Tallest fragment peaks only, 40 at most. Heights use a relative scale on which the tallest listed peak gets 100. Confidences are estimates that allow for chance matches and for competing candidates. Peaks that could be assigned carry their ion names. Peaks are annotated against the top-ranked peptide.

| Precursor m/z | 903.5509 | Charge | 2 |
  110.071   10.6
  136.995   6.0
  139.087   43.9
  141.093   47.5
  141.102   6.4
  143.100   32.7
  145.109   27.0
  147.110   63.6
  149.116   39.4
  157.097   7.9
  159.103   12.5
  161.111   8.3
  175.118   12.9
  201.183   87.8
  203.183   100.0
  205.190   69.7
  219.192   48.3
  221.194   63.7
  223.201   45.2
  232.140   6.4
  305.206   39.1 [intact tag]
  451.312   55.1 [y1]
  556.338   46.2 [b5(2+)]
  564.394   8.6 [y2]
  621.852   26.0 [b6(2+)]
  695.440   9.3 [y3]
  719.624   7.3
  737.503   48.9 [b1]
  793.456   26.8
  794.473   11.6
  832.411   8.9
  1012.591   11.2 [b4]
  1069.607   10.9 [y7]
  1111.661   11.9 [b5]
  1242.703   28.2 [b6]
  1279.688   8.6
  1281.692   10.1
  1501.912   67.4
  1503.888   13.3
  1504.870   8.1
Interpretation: (+304.21)-K(+304.21)GSMVMIK(+304.21), 0.90
Modifications: an iTRAQ 8-plex tag on the N-terminus, an iTRAQ 8-plex tag on K1 and an iTRAQ 8-plex tag on K8 | Chemical formula: C59[13C]21H144N19[15N]3O19S2 | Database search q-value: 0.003 | Order not fixed by the main ion series: G2-M4

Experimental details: The biological source of the sample is Prorocentrum donghaiense. Trizol protein extraction, reduction/alkylation, trypsin digestion, C18 desalting, iTRAQ 8-plex labelling, high-pH reversed-phase fractionation, nano-LC-MS/MS on a Q Exactive. Experimental condition: material: cells; medium: K medium in filtered seawater (30 psu); itraq mix: 19, 22, 25 and 28 °C, two biological replicates each. Peptides were produced with trypsin as the protease. Spectra from Q Exactive, fragmentation method HCD.